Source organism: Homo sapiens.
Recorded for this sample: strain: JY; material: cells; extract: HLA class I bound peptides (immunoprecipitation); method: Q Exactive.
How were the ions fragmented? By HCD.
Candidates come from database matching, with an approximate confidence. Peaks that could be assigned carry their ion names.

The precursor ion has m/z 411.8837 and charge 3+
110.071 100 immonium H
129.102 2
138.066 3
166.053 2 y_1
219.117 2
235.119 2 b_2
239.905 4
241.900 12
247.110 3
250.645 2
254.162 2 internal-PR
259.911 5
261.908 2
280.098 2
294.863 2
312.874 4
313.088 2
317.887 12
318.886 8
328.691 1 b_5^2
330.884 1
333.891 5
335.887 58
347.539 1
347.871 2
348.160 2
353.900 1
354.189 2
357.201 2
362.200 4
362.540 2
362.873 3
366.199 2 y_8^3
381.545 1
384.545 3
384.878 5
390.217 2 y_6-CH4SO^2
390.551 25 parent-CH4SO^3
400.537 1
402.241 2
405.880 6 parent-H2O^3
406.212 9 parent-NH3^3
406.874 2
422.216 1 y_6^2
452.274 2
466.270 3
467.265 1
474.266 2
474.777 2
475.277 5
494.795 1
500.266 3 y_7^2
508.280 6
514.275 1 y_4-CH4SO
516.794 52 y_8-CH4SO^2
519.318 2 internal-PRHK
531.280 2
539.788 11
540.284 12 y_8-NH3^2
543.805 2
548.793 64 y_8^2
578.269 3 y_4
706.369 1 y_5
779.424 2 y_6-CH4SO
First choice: HPRHKQRQM[Oxidation] - very high
PTMs: oxidation on M9
Monoisotopic mass: 1232.6309 Da
Intensity explained: 59%
Backbone bonds with an ion: 6 of 8
Protein match: Large ribosomal subunit protein bL36m (MRPL36, Q9P0J6)
Residues: 95-103